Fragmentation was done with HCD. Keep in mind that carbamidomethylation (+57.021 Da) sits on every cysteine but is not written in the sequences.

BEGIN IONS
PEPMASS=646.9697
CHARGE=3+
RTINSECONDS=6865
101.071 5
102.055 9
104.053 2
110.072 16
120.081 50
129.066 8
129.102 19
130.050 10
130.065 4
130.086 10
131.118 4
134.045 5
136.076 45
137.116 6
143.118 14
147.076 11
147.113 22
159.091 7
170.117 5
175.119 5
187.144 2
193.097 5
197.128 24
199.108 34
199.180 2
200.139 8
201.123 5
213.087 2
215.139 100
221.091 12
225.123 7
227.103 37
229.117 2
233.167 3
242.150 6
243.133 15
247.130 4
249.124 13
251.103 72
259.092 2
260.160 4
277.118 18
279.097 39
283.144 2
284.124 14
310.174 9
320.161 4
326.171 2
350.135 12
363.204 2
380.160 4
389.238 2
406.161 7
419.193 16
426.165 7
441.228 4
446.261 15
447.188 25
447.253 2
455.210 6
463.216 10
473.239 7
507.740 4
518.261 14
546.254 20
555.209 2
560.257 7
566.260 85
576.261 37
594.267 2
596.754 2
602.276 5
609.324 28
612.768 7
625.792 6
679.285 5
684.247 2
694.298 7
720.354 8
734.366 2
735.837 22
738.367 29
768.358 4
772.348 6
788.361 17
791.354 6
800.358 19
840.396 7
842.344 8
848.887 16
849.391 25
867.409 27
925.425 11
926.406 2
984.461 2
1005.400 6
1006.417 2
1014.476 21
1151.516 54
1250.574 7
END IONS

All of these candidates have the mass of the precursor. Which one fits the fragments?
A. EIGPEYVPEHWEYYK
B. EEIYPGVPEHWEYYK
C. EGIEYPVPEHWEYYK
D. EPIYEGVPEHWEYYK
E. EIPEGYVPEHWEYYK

Final answer: E, EIPEGYVPEHWEYYK.

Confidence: 99%
Matched peaks: 215.14 -> a2; 566.26 -> y13(3+); 1151.52 -> b10; 136.08 -> Y immonium; 576.26 -> b10(2+); 867.41 -> b8-H2O; 447.19 -> internal-PEGY; 849.39 -> y13(2+) M+1; 735.84 -> y11(2+); 147.11 -> y1; 1014.48 -> b9; 546.25 -> internal-PEGYV; 129.10 -> y1-H2O; 800.36 -> y12(2+); 788.36 -> y5; 848.89 -> y13(2+); 110.07 -> H immonium; 243.13 -> b2; 284.12 -> internal-PEG; 350.14 -> internal-EGY; 147.08 -> y2-NH3(2+); 925.43 -> y6; 130.09 -> y1-NH3; 463.22 -> y6(2+); 102.06 -> a1; 310.17 -> y2; 842.34 -> internal-PEHWEY; 159.09 -> W immonium; 473.24 -> y3; 225.12 -> b2-H2O; 1250.57 -> y9; 625.79 -> y9(2+); 791.35 -> y12-H2O(2+); 679.29 -> internal-PEHWE; 602.28 -> y4; 320.16 -> internal-GYV; 326.17 -> internal-VPE